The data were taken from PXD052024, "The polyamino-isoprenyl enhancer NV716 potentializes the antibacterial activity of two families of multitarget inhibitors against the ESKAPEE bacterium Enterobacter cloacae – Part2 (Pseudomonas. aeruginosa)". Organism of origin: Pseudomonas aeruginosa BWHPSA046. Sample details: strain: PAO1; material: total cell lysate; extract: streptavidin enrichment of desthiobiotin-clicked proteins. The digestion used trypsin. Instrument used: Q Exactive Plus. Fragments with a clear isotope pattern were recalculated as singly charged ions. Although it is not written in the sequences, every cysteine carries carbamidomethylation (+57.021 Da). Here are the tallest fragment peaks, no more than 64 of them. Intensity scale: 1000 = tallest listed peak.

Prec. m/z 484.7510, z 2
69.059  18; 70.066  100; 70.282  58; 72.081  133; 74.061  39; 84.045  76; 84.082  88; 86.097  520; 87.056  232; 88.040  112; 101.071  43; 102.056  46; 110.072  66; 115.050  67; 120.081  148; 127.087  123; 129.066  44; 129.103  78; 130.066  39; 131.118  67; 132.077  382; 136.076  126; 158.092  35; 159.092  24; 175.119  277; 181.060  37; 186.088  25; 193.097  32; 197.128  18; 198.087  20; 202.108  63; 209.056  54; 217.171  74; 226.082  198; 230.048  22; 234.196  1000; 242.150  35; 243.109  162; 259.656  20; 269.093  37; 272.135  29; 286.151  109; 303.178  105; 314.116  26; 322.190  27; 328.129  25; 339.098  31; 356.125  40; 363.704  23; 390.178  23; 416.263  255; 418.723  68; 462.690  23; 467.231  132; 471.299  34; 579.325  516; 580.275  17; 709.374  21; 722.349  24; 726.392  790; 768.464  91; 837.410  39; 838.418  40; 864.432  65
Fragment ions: 84.05 is Q-NH3 immonium | 86.10 is L/I immonium | 87.06 is a1 | 101.07 is Q immonium | 120.08 is F immonium | 136.08 is Y immonium | 158.09 is y1-NH3 | 175.12 is y1 | 226.08 is b2-NH3 | 242.15 is internal-IQ | 243.11 is b2 | 286.15 is y2-NH3 | 303.18 is y2 | 363.70 is y5^2+ | 390.18 is b3 | 416.26 is y3 | 579.33 is y4 | 709.37 is y5-NH3 | 726.39 is y5
Assignment: NQFYIQR
Conf.: 0.99
Competing matches: nothing close
PTMs: none
Formula: C44H65N13O12
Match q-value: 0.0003
Observed mass: 967.487 Da
Residues whose order the peaks leave open: N1-Q2